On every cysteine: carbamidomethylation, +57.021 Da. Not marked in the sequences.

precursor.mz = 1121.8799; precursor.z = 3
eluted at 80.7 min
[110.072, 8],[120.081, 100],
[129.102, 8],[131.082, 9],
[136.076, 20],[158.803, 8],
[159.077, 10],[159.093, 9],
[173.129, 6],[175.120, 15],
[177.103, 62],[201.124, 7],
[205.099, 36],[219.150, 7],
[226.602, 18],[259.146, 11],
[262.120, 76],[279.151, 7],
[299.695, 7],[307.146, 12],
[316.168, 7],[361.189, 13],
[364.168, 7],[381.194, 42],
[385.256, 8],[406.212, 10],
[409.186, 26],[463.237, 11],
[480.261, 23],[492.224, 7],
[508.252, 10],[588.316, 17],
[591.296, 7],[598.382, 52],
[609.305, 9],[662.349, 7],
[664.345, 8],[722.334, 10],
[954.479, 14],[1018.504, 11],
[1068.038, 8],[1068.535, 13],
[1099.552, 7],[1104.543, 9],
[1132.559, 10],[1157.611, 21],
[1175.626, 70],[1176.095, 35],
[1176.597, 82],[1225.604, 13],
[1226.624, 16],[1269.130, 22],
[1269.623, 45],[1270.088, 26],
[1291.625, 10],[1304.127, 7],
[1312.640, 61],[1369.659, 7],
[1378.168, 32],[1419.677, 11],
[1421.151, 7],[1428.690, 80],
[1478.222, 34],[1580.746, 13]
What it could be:
1. GFGFVTMSSVSEVEAAAQQFN(+0.98)GYELDGRPLR (prob. 90%)
Explained intensity: 71%; Backbone bonds with an ion: 15 of 30; Observed mass: 3362.618 Da
Matched peaks:
ion	m/z
immonium F	120.081
immonium Y	136.076
int VT-28	173.129
y1	175.120
a2	177.103
int VT	201.124
b2	205.099
b3	262.120
y5^2	299.695
a4	381.194
y3	385.256
b4	409.186
a5	480.261
b5	508.252
y10^2	588.316
b6-18	591.296
y5	598.382
b6	609.305
b7-18	722.334
y18^2	1018.504
y19^2	1068.038
y19^2+i	1068.535
y20^2	1132.559
y10-18	1157.611
y10	1175.626
y22^2	1225.604
y23^2	1269.130
y23^2+i	1269.623
y24-17^2	1304.127
y24^2	1312.640
y25-17^2	1369.659
y25^2	1378.168
y26-18^2	1419.677
y26^2	1428.690
y27^2	1478.222

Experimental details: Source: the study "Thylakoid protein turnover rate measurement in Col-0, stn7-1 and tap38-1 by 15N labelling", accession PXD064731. The sample was prepared from Arabidopsis thaliana. Recorded for this sample: strain: Col-0; genotype: wild type; treatment: 15N metabolic labelling. Cleaved with trypsin. Instrument = Orbitrap Exploris 240; fragmentation = HCD.